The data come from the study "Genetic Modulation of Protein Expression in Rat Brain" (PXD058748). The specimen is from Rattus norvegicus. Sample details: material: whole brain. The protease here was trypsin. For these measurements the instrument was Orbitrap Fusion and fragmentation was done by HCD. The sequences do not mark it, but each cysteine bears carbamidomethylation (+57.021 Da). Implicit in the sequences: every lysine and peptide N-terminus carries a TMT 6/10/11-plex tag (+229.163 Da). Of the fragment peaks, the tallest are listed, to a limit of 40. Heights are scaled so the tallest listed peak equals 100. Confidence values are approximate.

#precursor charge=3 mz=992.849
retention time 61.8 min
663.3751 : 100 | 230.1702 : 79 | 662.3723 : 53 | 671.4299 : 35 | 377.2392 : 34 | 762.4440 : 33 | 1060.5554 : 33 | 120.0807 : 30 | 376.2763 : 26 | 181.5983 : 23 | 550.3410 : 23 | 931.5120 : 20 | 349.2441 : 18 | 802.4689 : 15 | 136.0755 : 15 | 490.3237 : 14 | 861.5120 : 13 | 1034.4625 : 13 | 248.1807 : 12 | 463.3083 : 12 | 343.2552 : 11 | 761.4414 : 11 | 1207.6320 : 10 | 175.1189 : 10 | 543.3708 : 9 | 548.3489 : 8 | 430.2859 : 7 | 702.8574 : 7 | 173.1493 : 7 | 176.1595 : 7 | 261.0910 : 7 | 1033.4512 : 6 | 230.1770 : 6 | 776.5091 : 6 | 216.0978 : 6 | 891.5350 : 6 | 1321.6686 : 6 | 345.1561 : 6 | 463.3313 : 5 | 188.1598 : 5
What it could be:
* ISLQMEEFNTAIYSNDDLLSSK: very high
PTMs: only the fixed ones | Elemental formula: C125[13C]8H212N28[15N]2O44S | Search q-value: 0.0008 | Protein: Reticulon-4 (Rtn4, Q9JK11) | Neutral mass: 2975.525 Da | Stretches of unproven order: T10-D16
Ions assigned: 376.2763 -> y1, 463.3083 -> y2, 550.3410 -> y3, 776.5091 -> y5, 891.5350 -> y6, 343.2552 -> b1, 430.2859 -> b2, 543.3708 -> b3, 671.4299 -> b4, 802.4689 -> b5, 931.5120 -> b6, 1060.5554 -> b7, 1207.6320 -> b8, 1321.6686 -> b9, 120.0807 -> imm(F), 136.0755 -> imm(Y), 230.1702 -> cleaved tag